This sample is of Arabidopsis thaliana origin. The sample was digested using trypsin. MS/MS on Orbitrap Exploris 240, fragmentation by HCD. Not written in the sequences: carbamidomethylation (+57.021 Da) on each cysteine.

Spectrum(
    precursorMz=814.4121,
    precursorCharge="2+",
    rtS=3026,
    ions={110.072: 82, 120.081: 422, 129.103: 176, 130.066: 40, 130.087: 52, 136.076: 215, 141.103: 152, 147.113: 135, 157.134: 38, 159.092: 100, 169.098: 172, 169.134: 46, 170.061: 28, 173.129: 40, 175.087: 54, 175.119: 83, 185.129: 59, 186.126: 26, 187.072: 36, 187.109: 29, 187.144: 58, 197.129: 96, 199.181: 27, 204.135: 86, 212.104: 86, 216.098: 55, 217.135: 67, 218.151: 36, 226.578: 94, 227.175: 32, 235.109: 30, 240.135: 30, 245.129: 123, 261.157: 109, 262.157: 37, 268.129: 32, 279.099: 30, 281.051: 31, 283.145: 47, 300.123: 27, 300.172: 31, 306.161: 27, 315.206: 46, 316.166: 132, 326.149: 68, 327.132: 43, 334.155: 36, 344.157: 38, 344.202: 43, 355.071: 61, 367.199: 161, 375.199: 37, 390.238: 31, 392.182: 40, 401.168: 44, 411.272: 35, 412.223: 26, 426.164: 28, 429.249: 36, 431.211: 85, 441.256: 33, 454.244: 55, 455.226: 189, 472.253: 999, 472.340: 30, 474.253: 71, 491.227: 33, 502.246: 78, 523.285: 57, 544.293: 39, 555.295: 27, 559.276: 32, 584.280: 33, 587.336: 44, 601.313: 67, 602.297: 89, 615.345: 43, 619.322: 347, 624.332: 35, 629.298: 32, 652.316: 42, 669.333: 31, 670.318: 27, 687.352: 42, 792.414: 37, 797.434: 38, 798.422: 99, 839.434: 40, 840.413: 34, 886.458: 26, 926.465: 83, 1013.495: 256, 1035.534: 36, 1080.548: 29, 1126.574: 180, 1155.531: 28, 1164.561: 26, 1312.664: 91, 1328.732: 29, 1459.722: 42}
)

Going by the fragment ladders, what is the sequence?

Precursor m/z 814.4121 at 2+ works out to 1626.810 Da neutral mass.

The y series is read from the C-terminus and starts from water plus a proton (19.018):
y1 147.113: +128.095 = K
y2 204.135: +57.022 = G
y3 367.199: +163.064 = Y
y(n) 523.285: +156.086 = a gap that fits R, or G + V (order open)
y(n) 624.332: +101.047 = T
y(n) 839.434: +215.102 = a gap that fits N + T, or Q + S (order open)
y(n) 926.465: +87.031 = S
y(n) 1013.495: +87.030 = S
y(n) 1126.574: +113.079 = L/I
y(n) 1312.664: +186.090 = W
y(n) 1459.722: +147.058 = F
Gap from the last y ion to MH+: 168.09 = a gap that fits A + P (order open)

Here is the b series, read from the N-terminus and starting from a proton (1.007):
b2 169.098: +168.091 = a gap that fits A + P (order open)
b3 316.166: +147.068 = F
b4 502.246: +186.080 = W

What the steps support is (168.091 Da)FWLSS(215.102 Da)T(156.086 Da)YGK; they leave the rest open. Mass does not tell L from I, so L stands for either.

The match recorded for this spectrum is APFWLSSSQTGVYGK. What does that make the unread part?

Gap 168.091 -> AP (168.090)
Gap 215.102 -> SQ (215.091)
Gap 156.086 -> GV (156.090)
The whole peptide comes to 1626.804 Da, against 1626.810 measured.

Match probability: 99%
Ion assignments:
147.113 y1
204.135 y2
367.199 y3
523.285 y5
624.332 y6
839.434 y8
926.465 y9
1013.495 y10
1126.574 y11
1312.664 y12
1459.722 y13
169.098 b2
316.166 b3
502.246 b4
129.103 y1-H2O
130.087 y1-NH3
186.126 y2-H2O
187.109 y2-NH3
455.226 y9-NH3²⁺
141.103 a2
474.253 a4
431.211 internal PFW
544.293 internal PFWL
120.081 F immonium
136.076 Y immonium
159.092 W immonium